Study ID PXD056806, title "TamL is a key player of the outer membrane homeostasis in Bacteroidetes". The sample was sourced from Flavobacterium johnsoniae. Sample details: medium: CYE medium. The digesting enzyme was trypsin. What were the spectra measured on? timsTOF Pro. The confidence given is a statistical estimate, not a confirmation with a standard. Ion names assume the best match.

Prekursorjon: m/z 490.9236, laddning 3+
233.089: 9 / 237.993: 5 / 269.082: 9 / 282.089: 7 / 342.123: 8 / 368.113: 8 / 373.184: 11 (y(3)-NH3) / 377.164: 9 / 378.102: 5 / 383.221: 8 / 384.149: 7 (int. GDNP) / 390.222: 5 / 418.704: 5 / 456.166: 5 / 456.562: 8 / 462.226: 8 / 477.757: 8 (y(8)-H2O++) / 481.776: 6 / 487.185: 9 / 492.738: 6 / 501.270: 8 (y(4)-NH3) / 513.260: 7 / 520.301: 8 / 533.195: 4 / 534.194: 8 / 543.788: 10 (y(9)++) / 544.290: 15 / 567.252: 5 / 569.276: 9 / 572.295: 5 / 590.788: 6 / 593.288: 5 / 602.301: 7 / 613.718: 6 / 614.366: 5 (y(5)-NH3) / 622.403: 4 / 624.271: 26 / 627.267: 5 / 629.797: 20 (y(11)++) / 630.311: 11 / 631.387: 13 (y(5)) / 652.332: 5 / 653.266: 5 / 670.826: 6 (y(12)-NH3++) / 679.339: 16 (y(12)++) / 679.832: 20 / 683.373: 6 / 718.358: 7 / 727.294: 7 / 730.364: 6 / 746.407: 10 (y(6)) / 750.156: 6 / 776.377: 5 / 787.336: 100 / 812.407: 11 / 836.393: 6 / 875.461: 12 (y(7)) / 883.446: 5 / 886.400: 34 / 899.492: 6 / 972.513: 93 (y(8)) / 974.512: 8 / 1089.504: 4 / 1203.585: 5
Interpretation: IVGDNPEDIKNTR
Posterior probability: 0.99
Mods: none
Formula: C61H103N19O23
Organism: Flavobacterium johnsoniae
Precursor neutral mass: 1469.749 Da
Stretches of unproven order: G3-D4, I9-R13